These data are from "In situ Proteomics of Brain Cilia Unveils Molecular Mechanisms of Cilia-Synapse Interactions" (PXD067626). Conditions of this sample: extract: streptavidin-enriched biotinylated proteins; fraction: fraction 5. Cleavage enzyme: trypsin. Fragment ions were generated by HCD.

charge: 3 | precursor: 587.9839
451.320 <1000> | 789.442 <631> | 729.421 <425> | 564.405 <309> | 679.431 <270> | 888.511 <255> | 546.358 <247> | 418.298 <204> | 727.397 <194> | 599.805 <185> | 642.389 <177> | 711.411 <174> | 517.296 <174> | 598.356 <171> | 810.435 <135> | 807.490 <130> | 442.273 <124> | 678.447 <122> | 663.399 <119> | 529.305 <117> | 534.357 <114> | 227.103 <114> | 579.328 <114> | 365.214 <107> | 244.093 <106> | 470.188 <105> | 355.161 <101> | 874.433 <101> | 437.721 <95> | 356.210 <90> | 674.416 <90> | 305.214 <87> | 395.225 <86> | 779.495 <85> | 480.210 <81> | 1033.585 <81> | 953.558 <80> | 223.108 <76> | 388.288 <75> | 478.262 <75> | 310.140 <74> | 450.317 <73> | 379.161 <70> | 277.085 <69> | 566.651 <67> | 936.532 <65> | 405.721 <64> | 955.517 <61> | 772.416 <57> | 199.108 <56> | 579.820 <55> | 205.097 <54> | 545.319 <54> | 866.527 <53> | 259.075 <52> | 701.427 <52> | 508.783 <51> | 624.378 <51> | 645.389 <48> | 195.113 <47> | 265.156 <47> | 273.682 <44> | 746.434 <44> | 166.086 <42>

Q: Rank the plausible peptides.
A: [TMTpro]-LQQDVM[Oxidation]EM[Oxidation]K[TMTpro]
Match probability: 0.99

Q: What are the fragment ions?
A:
y1+	451.320
b4+	789.442
b5+	888.511
b2+	546.358
b1+	418.298
y3+	727.397
y2+	598.356
y4-CH4SO+	810.435
y3-CH4SO+	663.399
y2-CH4SO+	534.357
y4+	874.433
y4++	437.721
b3+	674.416
whole tag	305.214
parent-CH4SO+++	566.651
y4-CH4SO++	405.721
b4-NH3+	772.416

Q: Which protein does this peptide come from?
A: Kinesin-like protein KIF21A (Kif21a, Q9QXL2), residues 761 to 769.

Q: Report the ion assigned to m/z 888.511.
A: The annotation at m/z 888.511 is b5+, which stands for the first 5 residues (LQQDV), charge 1+.

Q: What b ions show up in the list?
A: b1, b2, b3, b4 and b5.